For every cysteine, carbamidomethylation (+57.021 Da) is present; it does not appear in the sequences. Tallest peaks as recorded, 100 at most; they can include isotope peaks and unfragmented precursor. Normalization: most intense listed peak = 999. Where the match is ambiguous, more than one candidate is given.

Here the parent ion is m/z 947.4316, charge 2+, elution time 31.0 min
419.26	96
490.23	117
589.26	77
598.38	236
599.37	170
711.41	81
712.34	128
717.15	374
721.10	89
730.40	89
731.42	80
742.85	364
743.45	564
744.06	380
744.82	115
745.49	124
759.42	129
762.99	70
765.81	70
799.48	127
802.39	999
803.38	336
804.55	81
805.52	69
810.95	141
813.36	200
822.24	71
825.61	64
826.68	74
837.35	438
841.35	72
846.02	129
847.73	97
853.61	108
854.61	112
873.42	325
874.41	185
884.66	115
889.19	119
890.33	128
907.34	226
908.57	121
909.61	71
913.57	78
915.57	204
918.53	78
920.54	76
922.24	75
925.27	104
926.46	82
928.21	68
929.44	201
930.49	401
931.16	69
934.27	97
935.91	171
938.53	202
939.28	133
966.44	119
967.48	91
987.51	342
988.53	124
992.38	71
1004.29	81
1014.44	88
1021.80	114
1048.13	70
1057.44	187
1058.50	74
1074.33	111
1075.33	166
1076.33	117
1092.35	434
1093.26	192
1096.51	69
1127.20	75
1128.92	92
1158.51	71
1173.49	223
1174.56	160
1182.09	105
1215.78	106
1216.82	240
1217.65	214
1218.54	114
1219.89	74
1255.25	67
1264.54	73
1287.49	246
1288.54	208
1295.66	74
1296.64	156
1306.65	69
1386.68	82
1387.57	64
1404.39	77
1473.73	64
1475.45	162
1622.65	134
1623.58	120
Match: SDM(+15.99)ASVNWNAPSQAFPR [99%]
Formula: C81H120N24O27S | Theoretical neutral mass: 1892.8475 Da | Explained intensity: 40% | From protein: Tubulin-specific chaperone D (TBCD, A0A9L0T322) | Location: 953-969
Ions assigned: 419.26 (y3) | 490.23 (y4) | 589.26 (b6-H2O) | 802.39 (y7) | 803.38 (y7 iso1) | 837.35 (y15-H2O++) | 873.42 (y8) | 874.41 (y8 iso1) | 890.33 (b8-NH3) | 907.34 (b8) | 938.53 (parent-H2O++) | 987.51 (y9) | 988.53 (y9 iso1) | 1004.29 (b9-NH3) | 1074.33 (b10-H2O) | 1075.33 (b10-NH3) | 1076.33 (b10-NH3 iso1) | 1092.35 (b10) | 1093.26 (b10 iso1) | 1173.49 (y10) | 1174.56 (y10 iso1) | 1287.49 (y11) | 1288.54 (y11 iso1) | 1386.68 (y12) | 1473.73 (y13) | 1475.45 (b14) | 1622.65 (b15) | 1623.58 (b15 iso1)

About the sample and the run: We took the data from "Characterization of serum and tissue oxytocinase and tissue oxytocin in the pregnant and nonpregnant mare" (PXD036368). Source species: Equus caballus. Proteins were cut into peptides with trypsin. The experiment used Orbitrap Fusion as its mass spectrometer. Fragment m/z values are accurate only to about 0.5.